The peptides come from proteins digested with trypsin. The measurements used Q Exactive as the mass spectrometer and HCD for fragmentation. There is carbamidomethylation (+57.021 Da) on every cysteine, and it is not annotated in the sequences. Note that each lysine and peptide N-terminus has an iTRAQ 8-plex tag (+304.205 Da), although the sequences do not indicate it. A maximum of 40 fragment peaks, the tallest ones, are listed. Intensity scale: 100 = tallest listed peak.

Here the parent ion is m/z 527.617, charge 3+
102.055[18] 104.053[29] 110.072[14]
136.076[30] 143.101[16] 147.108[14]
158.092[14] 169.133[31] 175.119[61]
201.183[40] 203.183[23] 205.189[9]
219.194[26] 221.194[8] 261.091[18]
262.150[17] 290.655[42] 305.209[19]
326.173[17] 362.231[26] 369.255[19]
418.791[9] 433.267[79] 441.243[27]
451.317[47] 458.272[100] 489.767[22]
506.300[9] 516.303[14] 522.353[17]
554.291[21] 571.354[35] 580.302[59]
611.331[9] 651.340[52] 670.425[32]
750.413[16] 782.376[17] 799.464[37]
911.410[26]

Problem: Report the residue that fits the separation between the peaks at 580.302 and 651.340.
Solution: The gap comes to 71.038. The residue that fits is alanine (A), residue mass 71.037.

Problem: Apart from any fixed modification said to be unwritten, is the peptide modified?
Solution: The answer is yes: oxidation on M3.

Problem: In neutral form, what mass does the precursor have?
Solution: The m/z less the proton mass (1.00728), all multiplied by 3, is 1579.829 Da.

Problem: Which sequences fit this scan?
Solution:
1. GAM[Oxidation]AMEVIPVSR: 99%

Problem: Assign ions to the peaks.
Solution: immonium E (102.055), immonium M (104.053), y1-NH3 (158.092), y1 (175.119), ME internal (261.091), y2 (262.150), whole tag (305.209), b1 (362.231), b2 (433.267), y4-NH3 (441.243), y4 (458.272), b3-CH4SO (516.303), y5 (571.354), b3 (580.302), b4 (651.340), y6 (670.425), b5 (782.376), y7 (799.464), b6 (911.410)

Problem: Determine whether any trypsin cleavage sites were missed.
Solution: Count: 0.

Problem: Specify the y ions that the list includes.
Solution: y1, y2, y4, y5, y6 and y7.